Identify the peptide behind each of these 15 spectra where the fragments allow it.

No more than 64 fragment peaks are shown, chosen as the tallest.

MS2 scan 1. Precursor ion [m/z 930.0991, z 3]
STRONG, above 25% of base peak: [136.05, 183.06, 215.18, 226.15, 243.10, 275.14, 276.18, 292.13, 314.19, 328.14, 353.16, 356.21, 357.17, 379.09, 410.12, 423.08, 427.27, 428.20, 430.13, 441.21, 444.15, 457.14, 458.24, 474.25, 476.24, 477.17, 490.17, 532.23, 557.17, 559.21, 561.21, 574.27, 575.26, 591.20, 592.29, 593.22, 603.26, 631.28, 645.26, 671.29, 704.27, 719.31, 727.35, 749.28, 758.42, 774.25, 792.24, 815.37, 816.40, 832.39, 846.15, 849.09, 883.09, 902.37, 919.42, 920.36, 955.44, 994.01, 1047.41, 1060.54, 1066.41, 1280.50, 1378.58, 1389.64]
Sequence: YQSQLEETM[+15.9949]ATLEESLSQLDSNQK [fairly confident]
Peak labels: [(275.14, "y2"), (476.24, "y4"), (591.20, "y5"), (704.27, "y6"), (832.39, "y7"), (919.42, "y8"), (292.13, "b2"), (379.09, "b3"), (749.28, "b6"), (1280.50, "b11-H2O"), (136.05, "Y immonium"), (920.36, "y8 13C")]

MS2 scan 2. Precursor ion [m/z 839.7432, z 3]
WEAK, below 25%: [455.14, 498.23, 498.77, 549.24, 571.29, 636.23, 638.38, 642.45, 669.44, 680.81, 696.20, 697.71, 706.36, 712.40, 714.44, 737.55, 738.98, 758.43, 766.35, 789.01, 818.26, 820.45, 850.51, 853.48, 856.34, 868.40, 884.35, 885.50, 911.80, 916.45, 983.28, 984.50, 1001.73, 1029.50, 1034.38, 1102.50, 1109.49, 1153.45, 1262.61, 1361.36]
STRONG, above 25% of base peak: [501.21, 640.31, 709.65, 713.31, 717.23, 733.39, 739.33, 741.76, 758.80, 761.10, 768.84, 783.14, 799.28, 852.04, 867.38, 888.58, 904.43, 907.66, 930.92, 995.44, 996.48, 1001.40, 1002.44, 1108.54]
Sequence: LSHSSQVQQIFC[+57.0215]TPGNGGTATQAK [fairly confident]
Peak labels: [(733.39, "y8"), (904.43, "y10"), (1001.40, "y11"), (1102.50, "y12"), (1262.61, "y13"), (640.31, "b6"), (739.33, "b7"), (867.38, "b8"), (995.44, "b9"), (498.23, "b9++"), (1108.54, "b10"), (758.80, "b13++"), (501.21, "y11++ or y5-NH3"), (868.40, "b8 13C"), (996.48, "b9 13C"), (1109.49, "b10 13C")]

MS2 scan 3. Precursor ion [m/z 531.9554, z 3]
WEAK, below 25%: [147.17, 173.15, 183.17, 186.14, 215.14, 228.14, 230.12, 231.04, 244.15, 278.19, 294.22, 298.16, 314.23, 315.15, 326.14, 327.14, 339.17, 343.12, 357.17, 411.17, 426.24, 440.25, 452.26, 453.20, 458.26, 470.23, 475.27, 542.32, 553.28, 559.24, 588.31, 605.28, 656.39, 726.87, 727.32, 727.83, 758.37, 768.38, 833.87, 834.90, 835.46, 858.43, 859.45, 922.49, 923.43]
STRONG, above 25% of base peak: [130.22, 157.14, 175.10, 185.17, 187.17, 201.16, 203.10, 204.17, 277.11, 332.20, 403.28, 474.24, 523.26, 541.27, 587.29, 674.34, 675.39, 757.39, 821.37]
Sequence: TTLTAAITM[+15.9949]SLAAQGK [confident]
Peak labels: [(147.17, "y1"), (204.17, "y2"), (332.20, "y3"), (403.28, "y4"), (474.24, "y5"), (587.29, "y6"), (294.22, "y6++"), (674.34, "y7"), (821.37, "y8"), (411.17, "y8++"), (922.49, "y9"), (203.10, "b2"), (559.24, "b6"), (315.15, "y3-NH3"), (656.39, "y7-H2O"), (298.16, "b3-H2O"), (470.23, "b5-H2O"), (541.27, "b6-H2O"), (175.10, "a2"), (475.27, "y5 13C"), (542.32, "b6-H2O 13C"), (588.31, "y6 13C"), (675.39, "y7 13C"), (923.43, "y9 13C")]

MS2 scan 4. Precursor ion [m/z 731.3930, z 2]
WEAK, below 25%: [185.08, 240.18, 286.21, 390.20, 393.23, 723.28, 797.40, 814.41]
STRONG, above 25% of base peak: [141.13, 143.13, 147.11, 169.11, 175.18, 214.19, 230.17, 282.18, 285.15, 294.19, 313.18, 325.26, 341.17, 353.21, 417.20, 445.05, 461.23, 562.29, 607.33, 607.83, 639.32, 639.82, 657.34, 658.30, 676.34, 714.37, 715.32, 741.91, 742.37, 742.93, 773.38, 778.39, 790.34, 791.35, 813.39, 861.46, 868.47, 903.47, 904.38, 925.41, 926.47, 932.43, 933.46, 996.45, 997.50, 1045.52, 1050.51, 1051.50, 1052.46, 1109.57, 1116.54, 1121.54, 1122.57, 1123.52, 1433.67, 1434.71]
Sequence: LAPALAM[+15.9949]GNTLVM[+15.9949]K [confident]
Peak labels: [(147.11, "y1"), (294.19, "y2"), (393.23, "y3"), (607.33, "y5"), (778.39, "y7"), (390.20, "y7++"), (925.41, "y8"), (996.45, "y9"), (1109.57, "y10"), (639.32, "y12++"), (185.08, "b2"), (282.18, "b3"), (353.21, "b4"), (325.26, "a4")]

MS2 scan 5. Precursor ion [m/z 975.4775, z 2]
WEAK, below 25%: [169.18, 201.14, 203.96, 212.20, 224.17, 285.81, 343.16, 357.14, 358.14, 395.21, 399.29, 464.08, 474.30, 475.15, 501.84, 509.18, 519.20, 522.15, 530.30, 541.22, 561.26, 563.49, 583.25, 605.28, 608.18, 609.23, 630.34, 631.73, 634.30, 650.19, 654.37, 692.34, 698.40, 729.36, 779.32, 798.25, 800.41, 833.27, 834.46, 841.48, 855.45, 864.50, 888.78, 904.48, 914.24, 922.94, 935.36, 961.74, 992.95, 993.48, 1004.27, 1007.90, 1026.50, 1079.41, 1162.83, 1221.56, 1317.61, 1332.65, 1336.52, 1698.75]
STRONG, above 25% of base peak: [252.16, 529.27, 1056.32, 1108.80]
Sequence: HNPDGIFLSNGPGDPSAVR [fairly confident]
Peak labels: [(529.27, "y5"), (798.25, "y8"), (855.45, "y9"), (1056.32, "y11"), (1698.75, "y17"), (252.16, "b2"), (464.08, "b4"), (634.30, "b6"), (224.17, "a2"), (530.30, "y5 13C")]

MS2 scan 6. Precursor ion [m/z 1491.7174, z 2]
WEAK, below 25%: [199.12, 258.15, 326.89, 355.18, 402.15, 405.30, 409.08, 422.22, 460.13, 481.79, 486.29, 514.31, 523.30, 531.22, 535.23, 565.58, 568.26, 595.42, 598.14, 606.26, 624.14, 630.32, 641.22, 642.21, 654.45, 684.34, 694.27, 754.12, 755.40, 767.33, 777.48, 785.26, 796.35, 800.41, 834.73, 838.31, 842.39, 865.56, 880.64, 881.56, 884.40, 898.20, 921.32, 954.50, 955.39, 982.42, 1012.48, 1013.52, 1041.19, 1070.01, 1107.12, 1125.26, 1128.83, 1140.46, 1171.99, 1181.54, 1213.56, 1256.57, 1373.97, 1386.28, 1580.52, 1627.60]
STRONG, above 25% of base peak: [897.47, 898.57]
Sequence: QAVSESGLNLDELLEQEDDPGLGNGGLGR [tentative]
Peak labels: [(402.15, "y4"), (630.32, "y7"), (800.41, "y9"), (897.47, "y10"), (1012.48, "y11"), (1256.57, "y13"), (641.22, "b7-H2O"), (642.21, "b7-NH3"), (755.40, "b8-NH3"), (982.42, "b10-NH3")]

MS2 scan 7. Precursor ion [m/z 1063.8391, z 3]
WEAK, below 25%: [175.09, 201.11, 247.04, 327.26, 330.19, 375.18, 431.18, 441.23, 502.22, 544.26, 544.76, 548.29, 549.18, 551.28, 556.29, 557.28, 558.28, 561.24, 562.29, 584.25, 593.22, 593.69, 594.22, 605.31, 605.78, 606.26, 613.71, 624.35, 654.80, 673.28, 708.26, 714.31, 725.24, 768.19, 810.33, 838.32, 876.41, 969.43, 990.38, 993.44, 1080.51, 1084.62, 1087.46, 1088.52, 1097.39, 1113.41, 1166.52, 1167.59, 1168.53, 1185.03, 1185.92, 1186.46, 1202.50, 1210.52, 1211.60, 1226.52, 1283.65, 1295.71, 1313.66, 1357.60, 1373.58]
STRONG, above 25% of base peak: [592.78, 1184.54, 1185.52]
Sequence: DMVQNHLMQLFSLTAM[+15.9949]EPPNSLDADSIR [confident]
Peak labels: [(175.09, "y1"), (375.18, "y3"), (561.24, "y5"), (876.41, "y8"), (1087.46, "y10"), (1184.54, "y11"), (592.78, "y11++"), (1313.66, "y12"), (247.04, "b2"), (725.24, "b6"), (838.32, "b7"), (969.43, "b8"), (1097.39, "b9"), (549.18, "b9++"), (1210.52, "b10"), (605.78, "b10++"), (1357.60, "b11"), (1166.52, "y11-H2O"), (708.26, "b6-NH3"), (810.33, "a7"), (544.26, "y5-NH3 or y10++"), (562.29, "y5 13C"), (1088.52, "y10 13C"), (1167.59, "y11-H2O 13C"), (1211.60, "b10 13C")]

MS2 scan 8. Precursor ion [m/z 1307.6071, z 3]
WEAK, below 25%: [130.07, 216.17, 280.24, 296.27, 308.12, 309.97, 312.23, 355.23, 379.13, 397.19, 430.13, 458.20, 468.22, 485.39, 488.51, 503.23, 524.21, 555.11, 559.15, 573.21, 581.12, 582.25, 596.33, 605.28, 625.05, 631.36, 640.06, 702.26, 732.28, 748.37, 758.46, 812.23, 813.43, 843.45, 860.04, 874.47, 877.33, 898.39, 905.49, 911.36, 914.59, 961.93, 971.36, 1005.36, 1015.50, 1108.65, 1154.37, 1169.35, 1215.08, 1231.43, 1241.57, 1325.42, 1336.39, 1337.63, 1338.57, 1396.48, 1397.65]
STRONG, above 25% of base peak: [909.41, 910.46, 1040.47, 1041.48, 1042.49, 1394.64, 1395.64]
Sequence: TKDLESTGLGFM[+15.9949]GMGVSGGEEGALWGPSLMPGGTEASYK [tentative] / TKDLESTGLGFMGM[+15.9949]GVSGGEEGALWGPSLMPGGTEASYK [doubtful]
Peak labels (best match): [(397.19, "y3"), (468.22, "y4"), (812.23, "y8"), (909.41, "y9"), (1040.47, "y10"), (1337.63, "y13"), (1394.64, "y14"), (458.20, "b4"), (130.07, "y1-NH3"), (813.43, "y8 13C"), (910.46, "y9 13C"), (1338.57, "y13 13C")]

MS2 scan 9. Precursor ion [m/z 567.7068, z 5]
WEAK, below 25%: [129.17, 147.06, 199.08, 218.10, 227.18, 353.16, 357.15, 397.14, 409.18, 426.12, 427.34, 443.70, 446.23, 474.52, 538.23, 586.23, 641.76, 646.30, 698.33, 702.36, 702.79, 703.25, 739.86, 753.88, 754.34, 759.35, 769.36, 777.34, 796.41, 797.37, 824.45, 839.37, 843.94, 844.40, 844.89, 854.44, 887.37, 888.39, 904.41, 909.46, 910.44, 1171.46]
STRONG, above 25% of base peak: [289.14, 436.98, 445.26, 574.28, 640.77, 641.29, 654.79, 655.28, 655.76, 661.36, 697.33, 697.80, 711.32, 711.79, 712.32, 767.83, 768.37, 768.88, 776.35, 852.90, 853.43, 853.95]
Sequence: KLDHNYIGTEHLLLGLLQDSEGVAAK [confident]
Peak labels: [(147.06, "y1"), (218.10, "y2"), (289.14, "y3"), (445.26, "y5"), (574.28, "y6"), (661.36, "y7"), (776.35, "y8"), (904.41, "y9"), (357.15, "b3"), (586.23, "b10++"), (654.79, "b11++"), (711.79, "b12++"), (767.83, "b13++"), (824.45, "b14++"), (852.90, "b15++"), (909.46, "b16++"), (887.37, "y9-NH3"), (1171.46, "b10 or y22++"), (446.23, "y5 13C"), (777.34, "y8 13C")]

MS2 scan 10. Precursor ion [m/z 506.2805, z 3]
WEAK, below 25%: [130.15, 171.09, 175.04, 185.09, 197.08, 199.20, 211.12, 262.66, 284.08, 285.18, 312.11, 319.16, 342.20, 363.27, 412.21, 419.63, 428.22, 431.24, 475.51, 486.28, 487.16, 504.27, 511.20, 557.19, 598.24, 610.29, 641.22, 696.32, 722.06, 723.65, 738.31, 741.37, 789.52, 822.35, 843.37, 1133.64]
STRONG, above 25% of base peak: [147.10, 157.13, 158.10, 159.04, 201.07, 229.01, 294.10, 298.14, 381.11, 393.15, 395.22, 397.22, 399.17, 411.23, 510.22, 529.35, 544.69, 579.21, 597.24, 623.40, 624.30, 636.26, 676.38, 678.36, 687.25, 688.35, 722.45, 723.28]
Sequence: VPTPDVSVVDLTFK [confident]
Peak labels: [(147.10, "y1"), (294.10, "y2"), (623.40, "y5"), (312.11, "y5++"), (722.45, "y6"), (411.23, "y7++"), (504.27, "y9++"), (610.29, "y11++"), (197.08, "b2"), (298.14, "b3"), (510.22, "b5"), (696.32, "b7"), (678.36, "b7-H2O"), (395.22, "y3 or b4"), (511.20, "b5 13C"), (624.30, "y5 13C"), (723.28, "y6 13C")]

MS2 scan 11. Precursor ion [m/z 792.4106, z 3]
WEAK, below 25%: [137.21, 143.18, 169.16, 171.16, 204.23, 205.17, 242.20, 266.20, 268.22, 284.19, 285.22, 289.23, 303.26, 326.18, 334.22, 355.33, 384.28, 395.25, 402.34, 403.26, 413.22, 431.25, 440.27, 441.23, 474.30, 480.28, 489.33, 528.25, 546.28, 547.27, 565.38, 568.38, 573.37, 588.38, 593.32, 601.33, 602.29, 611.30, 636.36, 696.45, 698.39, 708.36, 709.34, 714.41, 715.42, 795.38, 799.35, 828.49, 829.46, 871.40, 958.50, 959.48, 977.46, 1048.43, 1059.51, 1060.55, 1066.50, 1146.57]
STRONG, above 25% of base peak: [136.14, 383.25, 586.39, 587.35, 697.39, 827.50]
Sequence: GIYPAVDPLDSTSTMLQPSVVGK [confident]
Peak labels: [(204.23, "y2"), (303.26, "y3"), (402.34, "y4"), (489.33, "y5"), (586.39, "y6"), (714.41, "y7"), (827.50, "y8"), (958.50, "y9"), (1059.51, "y10"), (1146.57, "y11"), (171.16, "b2"), (334.22, "b3"), (431.25, "b4"), (601.33, "b6"), (568.38, "y6-H2O"), (696.45, "y7-H2O"), (697.39, "y7-NH3"), (413.22, "b4-H2O"), (795.38, "b8-H2O"), (143.18, "a2"), (474.30, "a5"), (573.37, "a6"), (136.14, "Y immonium"), (587.35, "y6 13C"), (715.42, "y7 13C"), (828.49, "y8 13C"), (959.48, "y9 13C"), (1060.55, "y10 13C")]

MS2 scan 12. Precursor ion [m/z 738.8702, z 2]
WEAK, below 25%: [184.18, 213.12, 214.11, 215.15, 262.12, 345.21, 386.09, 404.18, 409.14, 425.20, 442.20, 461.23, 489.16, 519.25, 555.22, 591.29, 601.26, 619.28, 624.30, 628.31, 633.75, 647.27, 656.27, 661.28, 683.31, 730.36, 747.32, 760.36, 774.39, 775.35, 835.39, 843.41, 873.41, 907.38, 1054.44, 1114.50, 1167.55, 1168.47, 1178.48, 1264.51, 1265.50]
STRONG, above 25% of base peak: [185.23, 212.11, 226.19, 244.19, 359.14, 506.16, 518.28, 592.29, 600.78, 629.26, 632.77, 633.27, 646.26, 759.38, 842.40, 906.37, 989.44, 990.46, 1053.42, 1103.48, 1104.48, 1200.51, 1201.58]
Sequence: VIPNFM[+15.9949]IQGGC[+57.0215]PK [confident]
Peak labels: [(244.19, "y2"), (404.18, "y3"), (461.23, "y4"), (518.28, "y5"), (646.26, "y6"), (759.38, "y7"), (906.37, "y8"), (1053.42, "y9"), (1167.55, "y10"), (1264.51, "y11"), (632.77, "y11++"), (213.12, "b2"), (226.19, "y2-H2O"), (386.09, "y3-H2O"), (629.26, "y6-NH3"), (185.23, "a2"), (519.25, "y5 13C"), (647.27, "y6 13C"), (760.36, "y7 13C"), (907.38, "y8 13C"), (1054.44, "y9 13C"), (1168.47, "y10 13C")]

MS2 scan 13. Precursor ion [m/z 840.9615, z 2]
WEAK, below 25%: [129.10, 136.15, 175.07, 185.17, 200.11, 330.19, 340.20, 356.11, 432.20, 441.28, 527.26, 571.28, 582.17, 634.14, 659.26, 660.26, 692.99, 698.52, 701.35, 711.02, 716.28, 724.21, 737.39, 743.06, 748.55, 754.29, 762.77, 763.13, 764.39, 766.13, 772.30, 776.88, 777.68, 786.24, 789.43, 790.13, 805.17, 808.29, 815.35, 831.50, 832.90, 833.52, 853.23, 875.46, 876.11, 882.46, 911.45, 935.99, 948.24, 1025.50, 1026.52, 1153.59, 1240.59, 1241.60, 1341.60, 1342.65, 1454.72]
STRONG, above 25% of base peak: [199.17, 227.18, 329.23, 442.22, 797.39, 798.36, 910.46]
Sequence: IILTSQDLPEEIPGR [confident]
Peak labels: [(175.07, "y1"), (329.23, "y3"), (442.22, "y4"), (571.28, "y5"), (797.39, "y7"), (910.46, "y8"), (1025.50, "y9"), (1153.59, "y10"), (1240.59, "y11"), (1341.60, "y12"), (1454.72, "y13"), (227.18, "b2"), (340.20, "b3"), (441.28, "b4"), (754.29, "b7-NH3"), (199.17, "a2"), (798.36, "y7 13C"), (911.45, "y8 13C"), (1241.60, "y11 13C"), (1342.65, "y12 13C")]

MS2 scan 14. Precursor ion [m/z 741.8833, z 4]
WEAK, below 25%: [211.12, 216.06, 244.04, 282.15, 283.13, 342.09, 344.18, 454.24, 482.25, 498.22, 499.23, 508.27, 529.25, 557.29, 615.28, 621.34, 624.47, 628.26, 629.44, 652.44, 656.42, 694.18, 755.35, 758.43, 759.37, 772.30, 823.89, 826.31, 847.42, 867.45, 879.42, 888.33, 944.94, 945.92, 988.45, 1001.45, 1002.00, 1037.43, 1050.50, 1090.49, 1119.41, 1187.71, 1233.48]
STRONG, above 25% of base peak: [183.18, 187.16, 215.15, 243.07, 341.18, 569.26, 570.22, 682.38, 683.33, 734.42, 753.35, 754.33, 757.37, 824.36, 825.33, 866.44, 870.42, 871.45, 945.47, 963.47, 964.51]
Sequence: LETLDNGKPFKDSLNTDLPLAIAC[+57.0215]YR [fairly confident]
Peak labels: [(498.22, "y3"), (569.26, "y4"), (682.38, "y5"), (753.35, "y6"), (866.44, "y7"), (963.47, "y8"), (482.25, "y8++"), (243.07, "b2"), (344.18, "b3"), (944.94, "b17++"), (1001.45, "b18++"), (1050.50, "b19++"), (215.15, "a2"), (570.22, "y4 13C"), (683.33, "y5 13C"), (754.33, "y6 13C"), (867.45, "y7 13C"), (964.51, "y8 13C")]

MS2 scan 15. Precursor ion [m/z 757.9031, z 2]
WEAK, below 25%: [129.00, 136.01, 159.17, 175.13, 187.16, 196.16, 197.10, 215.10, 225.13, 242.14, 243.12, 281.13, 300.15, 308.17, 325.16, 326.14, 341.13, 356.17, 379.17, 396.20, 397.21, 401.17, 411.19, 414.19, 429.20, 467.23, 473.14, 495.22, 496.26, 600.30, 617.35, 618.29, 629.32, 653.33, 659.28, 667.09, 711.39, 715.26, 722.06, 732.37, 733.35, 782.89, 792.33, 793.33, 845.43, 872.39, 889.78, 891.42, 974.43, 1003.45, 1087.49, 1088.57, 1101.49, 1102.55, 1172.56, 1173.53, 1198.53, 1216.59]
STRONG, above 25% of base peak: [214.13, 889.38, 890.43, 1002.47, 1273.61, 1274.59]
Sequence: QITAVIPYYGYAR [confident]
Peak labels: [(175.13, "y1"), (629.32, "y5"), (792.33, "y6"), (889.38, "y7"), (1002.47, "y8"), (1101.49, "y9"), (1172.56, "y10"), (1273.61, "y11"), (242.14, "b2"), (414.19, "b4"), (872.39, "y7-NH3"), (225.13, "b2-NH3"), (325.16, "b3-H2O"), (396.20, "b4-H2O"), (397.21, "b4-NH3"), (495.22, "b5-H2O"), (214.13, "a2"), (136.01, "Y immonium"), (1003.45, "y8 13C"), (1102.55, "y9 13C"), (1173.53, "y10 13C"), (1274.59, "y11 13C")]

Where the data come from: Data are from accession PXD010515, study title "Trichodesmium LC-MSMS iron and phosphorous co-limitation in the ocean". The specimen is from Trichodesmium erythraeum IMS101. Conditions of this sample: strain: IMS101. Enzyme: trypsin. The data come from Orbitrap Fusion. Low-resolution MS/MS; allow 0.5 m/z on fragment masses.